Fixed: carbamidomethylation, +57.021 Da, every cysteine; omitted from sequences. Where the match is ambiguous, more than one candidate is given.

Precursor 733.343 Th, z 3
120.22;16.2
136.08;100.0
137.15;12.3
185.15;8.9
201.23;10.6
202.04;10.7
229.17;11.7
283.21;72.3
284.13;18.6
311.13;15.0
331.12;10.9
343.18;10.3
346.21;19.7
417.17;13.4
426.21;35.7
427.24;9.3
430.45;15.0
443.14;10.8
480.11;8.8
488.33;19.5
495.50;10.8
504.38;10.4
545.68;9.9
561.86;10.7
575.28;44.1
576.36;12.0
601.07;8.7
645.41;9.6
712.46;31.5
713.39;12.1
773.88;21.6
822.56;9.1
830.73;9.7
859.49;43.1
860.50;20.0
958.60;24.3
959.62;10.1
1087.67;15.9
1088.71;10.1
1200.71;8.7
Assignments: 120.22 = F immonium, 136.08 = Y immonium, 283.21 = a2, 311.13 = b2, 346.21 = y3, 417.17 = y4, 426.21 = b3, 427.24 = b3 isotope, 430.45 = y8²⁺, 480.11 = y9²⁺, 488.33 = y5, 575.28 = y6, 576.36 = y6 isotope, 601.07 = y11²⁺, 712.46 = y7, 713.39 = y7 isotope, 830.73 = y15²⁺, 859.49 = y8, 860.50 = y8 isotope, 958.60 = y9, 959.62 = y9 isotope, 1087.67 = y10, 1088.71 = y10 isotope, 1200.71 = y11
Peptide matches:
1. YFDLNSEELEVFHSAAGNR: high
Modified residues: none
Formula: C97H140N26O33
Intensity explained: 75%
Bond coverage: 12 of 18
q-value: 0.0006
Protein match: Amine oxidase domain-containing protein (FOXG_10940, A0A0J9WQI0)
Species: Fusarium oxysporum
Observed mass: 2197.007 Da

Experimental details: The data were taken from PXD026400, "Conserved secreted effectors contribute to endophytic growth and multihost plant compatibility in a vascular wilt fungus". Sample from Fusarium oxysporum f. sp. lycopersici 4287. The sample was digested using trypsin. Instrument of acquisition: LTQ Orbitrap Elite. Fragment m/z values are accurate only to about 0.5.